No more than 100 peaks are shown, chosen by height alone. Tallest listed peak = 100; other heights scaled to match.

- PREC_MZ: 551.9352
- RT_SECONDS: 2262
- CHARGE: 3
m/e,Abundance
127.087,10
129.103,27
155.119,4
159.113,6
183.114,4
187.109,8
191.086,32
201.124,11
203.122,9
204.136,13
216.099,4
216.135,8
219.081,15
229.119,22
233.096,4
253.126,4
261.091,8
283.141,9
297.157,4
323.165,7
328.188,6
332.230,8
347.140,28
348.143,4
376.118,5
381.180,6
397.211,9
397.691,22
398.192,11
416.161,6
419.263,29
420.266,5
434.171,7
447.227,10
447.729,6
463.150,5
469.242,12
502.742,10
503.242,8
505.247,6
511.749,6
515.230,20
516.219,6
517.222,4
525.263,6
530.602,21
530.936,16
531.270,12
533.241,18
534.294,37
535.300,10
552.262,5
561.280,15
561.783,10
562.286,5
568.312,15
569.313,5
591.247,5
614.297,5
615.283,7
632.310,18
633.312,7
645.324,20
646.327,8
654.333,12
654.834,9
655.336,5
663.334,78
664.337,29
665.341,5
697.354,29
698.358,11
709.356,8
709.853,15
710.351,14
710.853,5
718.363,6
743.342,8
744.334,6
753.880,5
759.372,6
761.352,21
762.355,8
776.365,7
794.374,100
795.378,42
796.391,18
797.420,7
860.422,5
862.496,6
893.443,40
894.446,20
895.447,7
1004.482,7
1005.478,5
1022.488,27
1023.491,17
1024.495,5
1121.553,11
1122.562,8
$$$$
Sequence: M[+15.9949]AQSVVEVMEDSKGK - 99%
Mods: oxidation on M1; Calculated monoisotopic mass: 1652.7750 Da; Mass error: +5.3 ppm; Share of listed intensity explained: 92%; Stretches of unproven order: G14-K15
Peak assignments: 204.14 y2 +GK, 332.23 y3 +K, 419.26 y4 +S, 534.29 y5 +D, 663.33 y6 +E, 794.37 y7 +M, 397.69 y7^2+, 893.44 y8 +V, 447.23 y8^2+, 1022.49 y9 +E, 511.75 y9^2+, 1121.55 y10 +V, 561.28 y10^2+, 654.33 y12^2+ +SV, 718.36 y13^2+ +Q, 753.88 y14^2+ +A, 219.08 b2 +M[+15.9949]A, 347.14 b3 +Q, 434.17 b4 +S, 533.24 b5 +V, 632.31 b6 +V, 761.35 b7 +E, 860.42 b8 +V, 129.10 y1-H2O, 187.11 y2-NH3, 645.32 y6-H2O, 323.17 y6-H2O^2+, 776.37 y7-H2O, 1004.48 y9-H2O, 502.74 y9-H2O^2+, 709.36 y13-H2O^2+, 709.85 y13-NH3^2+, 283.14 b3-CH4SO, 416.16 b4-H2O, 469.24 b5-CH4SO, 515.23 b5-H2O, 516.22 b5-NH3, 568.31 b6-CH4SO, 614.30 b6-H2O, 615.28 b6-NH3, 697.35 b7-CH4SO, 743.34 b7-H2O, 744.33 b7-NH3, 191.09 a2, 505.25 a5, 530.60 p-CH4SO^3+, 201.12 int(VE-CO), 216.10 int(QS), 216.14 int(SK), 229.12 int(VE), 233.10 int(ME-CO), 261.09 int(ME), 328.19 int(VVE), 376.12 int(MED), 463.15 int(MEDS), 348.14 b3 iso1, 398.19 y7^2+ iso1, 420.27 y4 iso1, 447.73 y8^2+ iso1, 503.24 y9-H2O^2+ iso1, 517.22 b5-NH3 iso1, 530.94 p-CH4SO^3+ iso1, 531.27 p-CH4SO^3+ iso2, 535.30 y5 iso1, 561.78 y10^2+ iso1, 562.29 y10^2+ iso2, 569.31 b6-CH4SO iso1, 633.31 b6 iso1, 646.33 y6-H2O iso1, 654.83 y12^2+ iso1, 655.34 y12^2+ iso2, 664.34 y6 iso1, 665.34 y6 iso2, 698.36 b7-CH4SO iso1, 710.35 y13-NH3^2+ iso1, 710.85 y13-NH3^2+ iso2, 762.36 b7 iso1, 795.38 y7 iso1, 894.45 y8 iso1, 895.45 y8 iso2, 1005.48 y9-H2O iso1, 1023.49 y9 iso1, 1024.50 y9 iso2, 1122.56 y10 iso1

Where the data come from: Organism(s): Homo sapiens. Cleaved with trypsin. Acquired with HCD fragmentation.